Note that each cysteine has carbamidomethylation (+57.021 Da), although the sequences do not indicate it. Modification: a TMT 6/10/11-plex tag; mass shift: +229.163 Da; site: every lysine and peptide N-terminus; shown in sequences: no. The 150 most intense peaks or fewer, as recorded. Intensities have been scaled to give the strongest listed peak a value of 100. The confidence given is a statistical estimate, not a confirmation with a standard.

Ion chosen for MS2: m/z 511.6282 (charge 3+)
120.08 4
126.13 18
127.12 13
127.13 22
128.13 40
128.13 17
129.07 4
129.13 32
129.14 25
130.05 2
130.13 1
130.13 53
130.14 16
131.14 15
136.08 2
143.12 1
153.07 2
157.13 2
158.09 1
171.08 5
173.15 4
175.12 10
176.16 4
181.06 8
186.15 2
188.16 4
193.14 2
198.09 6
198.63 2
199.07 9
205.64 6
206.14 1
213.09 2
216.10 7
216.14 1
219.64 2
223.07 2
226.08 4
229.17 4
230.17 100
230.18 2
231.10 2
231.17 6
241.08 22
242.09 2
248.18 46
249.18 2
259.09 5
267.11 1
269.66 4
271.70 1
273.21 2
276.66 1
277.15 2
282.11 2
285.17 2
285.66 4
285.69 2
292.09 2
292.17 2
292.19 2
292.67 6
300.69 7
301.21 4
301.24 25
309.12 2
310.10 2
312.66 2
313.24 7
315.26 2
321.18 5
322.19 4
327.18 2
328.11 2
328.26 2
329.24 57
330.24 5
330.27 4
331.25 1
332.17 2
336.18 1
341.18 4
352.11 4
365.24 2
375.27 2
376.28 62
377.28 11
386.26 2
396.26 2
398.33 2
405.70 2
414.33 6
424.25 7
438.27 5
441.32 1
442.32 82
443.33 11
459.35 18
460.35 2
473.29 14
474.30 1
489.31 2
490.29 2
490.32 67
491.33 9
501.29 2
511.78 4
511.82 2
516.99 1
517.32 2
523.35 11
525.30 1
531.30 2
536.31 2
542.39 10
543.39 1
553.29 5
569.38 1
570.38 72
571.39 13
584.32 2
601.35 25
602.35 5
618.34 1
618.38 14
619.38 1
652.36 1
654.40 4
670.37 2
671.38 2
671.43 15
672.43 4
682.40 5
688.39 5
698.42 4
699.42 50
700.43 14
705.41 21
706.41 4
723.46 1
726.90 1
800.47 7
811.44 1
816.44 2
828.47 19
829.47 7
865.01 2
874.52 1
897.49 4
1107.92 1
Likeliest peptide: VLQEESQNK
Probability: 0.99
Elemental formula: C60[13C]8H115N15[15N]2O22
Monoisotopic mass: 1531.8612 Da
Mass error: +1.0 ppm
Matched intensity: 76%
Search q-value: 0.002
Protein's organism: Homo sapiens
Measured neutral mass: 1531.863 Da
Residues whose order the peaks leave open: none
Explained peaks:
126.13  reporter
127.12  reporter
127.13  reporter
128.13  reporter
128.13  reporter
129.13  reporter
129.14  reporter
130.13  reporter
130.13  reporter
130.14  reporter
131.14  reporter
198.09  internal SQ-H2O
216.10  internal SQ
230.17  tag ion
231.10  internal EE-CO
231.17  tag ion 13C
241.08  internal EE-H2O
242.09  internal EE-H2O 13C
259.09  internal EE
301.24  a1
329.24  b1
330.24  b1 13C
376.28  y1
377.28  y1 13C
414.33  a2
442.32  b2
443.33  b2 13C
473.29  y2-NH3
474.30  y2-NH3 13C
490.32  y2
491.33  y2 13C
542.39  a3
543.39  a3 13C
570.38  b3
571.39  b3 13C
601.35  y3-NH3
602.35  y3-NH3 13C
618.38  y3
619.38  y3 13C
671.43  a4
672.43  a4 13C
682.40  b4-NH3
688.39  y4-NH3
699.42  b4
700.43  b4 13C
705.41  y4
706.41  y4 13C
800.47  a5
811.44  b5-NH3
816.44  y5-H2O
828.47  b5
829.47  b5 13C
897.49  b6-H2O

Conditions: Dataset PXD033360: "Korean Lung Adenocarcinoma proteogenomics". The sample was taken from Homo sapiens. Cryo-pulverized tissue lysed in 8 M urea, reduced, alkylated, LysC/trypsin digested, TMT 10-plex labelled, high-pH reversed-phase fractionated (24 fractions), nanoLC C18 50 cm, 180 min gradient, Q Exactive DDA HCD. Cleavage enzyme: trypsin. The peptide ions were fragmented by HCD; the mass spectrometer was Q Exactive.